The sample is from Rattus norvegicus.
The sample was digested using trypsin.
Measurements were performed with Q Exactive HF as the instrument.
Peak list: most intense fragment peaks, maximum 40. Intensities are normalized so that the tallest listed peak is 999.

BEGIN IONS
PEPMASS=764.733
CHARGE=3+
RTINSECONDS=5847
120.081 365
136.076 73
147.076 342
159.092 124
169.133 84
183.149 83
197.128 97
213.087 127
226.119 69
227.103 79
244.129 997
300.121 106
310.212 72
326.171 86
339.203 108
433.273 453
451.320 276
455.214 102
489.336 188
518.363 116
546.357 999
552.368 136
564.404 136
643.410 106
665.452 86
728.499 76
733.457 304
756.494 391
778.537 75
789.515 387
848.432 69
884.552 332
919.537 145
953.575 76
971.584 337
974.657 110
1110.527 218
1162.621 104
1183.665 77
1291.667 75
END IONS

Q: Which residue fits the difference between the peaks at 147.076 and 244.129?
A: A residue mass of 97.053, that of proline (P), matches the observed gap of 97.053.

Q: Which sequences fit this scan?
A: {"[+304.2071]-QIPLQSPDLEFGSGFQPQ": "99%"}

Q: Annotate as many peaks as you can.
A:
m/z 120.081: imm(F)
m/z 147.076: y1
m/z 213.087: internal-PD
m/z 226.119: y2-H2O
m/z 227.103: y2-NH3
m/z 244.129: y2
m/z 300.121: internal-SPD
m/z 326.171: internal-PDL
m/z 339.203: internal-PLQ
m/z 433.273: b1
m/z 455.214: internal-PDLE
m/z 518.363: a2
m/z 546.357: b2
m/z 643.410: b3
m/z 728.499: a4
m/z 756.494: b4
m/z 884.552: b5
m/z 953.575: b6-H2O
m/z 971.584: b6
m/z 1183.665: b8

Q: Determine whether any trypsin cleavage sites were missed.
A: Missed cleavages: none.

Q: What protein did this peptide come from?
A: ER membrane protein complex subunit 1 (Emc1, A0A8I5ZYA8), residues 258 to 275.